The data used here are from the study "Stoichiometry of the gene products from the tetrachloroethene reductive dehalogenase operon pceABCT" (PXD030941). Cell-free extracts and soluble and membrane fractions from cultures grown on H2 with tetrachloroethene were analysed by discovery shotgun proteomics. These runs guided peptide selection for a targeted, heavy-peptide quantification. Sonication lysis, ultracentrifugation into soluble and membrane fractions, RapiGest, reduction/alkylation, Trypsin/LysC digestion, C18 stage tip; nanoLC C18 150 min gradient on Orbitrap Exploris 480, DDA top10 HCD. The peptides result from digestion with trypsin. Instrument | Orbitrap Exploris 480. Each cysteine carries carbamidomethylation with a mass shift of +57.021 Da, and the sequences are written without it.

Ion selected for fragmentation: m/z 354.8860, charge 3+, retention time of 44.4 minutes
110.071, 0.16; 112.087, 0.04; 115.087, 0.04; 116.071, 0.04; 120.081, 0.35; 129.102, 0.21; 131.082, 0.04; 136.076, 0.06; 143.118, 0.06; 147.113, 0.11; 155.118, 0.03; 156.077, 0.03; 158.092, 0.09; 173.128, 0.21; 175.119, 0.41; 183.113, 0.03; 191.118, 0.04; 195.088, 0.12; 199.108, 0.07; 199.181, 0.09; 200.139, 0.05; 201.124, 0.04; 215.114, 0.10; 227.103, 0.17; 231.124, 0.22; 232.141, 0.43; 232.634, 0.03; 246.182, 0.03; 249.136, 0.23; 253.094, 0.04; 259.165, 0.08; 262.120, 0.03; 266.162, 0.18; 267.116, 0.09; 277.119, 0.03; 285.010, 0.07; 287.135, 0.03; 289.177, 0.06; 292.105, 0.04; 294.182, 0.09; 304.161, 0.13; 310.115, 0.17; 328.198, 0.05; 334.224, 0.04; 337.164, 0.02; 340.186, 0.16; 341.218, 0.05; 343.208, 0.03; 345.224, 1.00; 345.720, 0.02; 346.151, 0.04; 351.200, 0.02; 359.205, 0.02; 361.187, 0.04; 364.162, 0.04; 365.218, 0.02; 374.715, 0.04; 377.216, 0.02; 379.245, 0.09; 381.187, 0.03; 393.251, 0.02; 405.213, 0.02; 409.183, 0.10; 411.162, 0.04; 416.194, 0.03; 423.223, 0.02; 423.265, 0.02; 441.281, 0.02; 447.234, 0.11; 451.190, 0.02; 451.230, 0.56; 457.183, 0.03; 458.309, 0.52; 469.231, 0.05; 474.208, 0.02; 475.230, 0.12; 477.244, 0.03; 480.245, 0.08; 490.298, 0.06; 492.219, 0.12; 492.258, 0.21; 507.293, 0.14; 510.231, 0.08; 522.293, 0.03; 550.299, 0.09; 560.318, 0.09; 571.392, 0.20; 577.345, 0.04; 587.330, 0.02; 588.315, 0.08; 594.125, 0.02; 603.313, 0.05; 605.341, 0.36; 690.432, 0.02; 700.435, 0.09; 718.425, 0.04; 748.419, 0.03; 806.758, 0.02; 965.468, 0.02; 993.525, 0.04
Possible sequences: {"KHPELLIGR": "almost certain, 99%"}
Elemental formula: C48H83N15O12
Calculated monoisotopic mass: 1061.6346 Da
Mass error: +1.5 ppm
Backbone bonds with an ion: 7 of 8
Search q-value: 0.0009
Termini: one end was not made by the enzyme
Annotated peaks: 175.119 -> y1, 232.141 -> y2, 345.224 -> y3, 458.309 -> y4, 571.392 -> y5, 700.435 -> y6, 266.162 -> b2, 492.258 -> b4, 605.341 -> b5, 718.425 -> b6, 158.092 -> y1-NH3, 215.114 -> y2-NH3, 328.198 -> y3-NH3, 441.281 -> y4-NH3, 249.136 -> b2-NH3, 475.230 -> b4-NH3, 587.330 -> b5-H2O, 588.315 -> b5-NH3, 351.200 -> b6-NH3 2+, 577.345 -> a5, 690.432 -> a6, 199.108 -> int. PE-CO, 227.103 -> int. PE, 340.186 -> int. PEL, 346.151 -> int. HPE-H2O, 364.162 -> int. HPE, 477.244 -> int. HPEL, 110.071 -> immonium H, 112.087 -> immonium R-NH3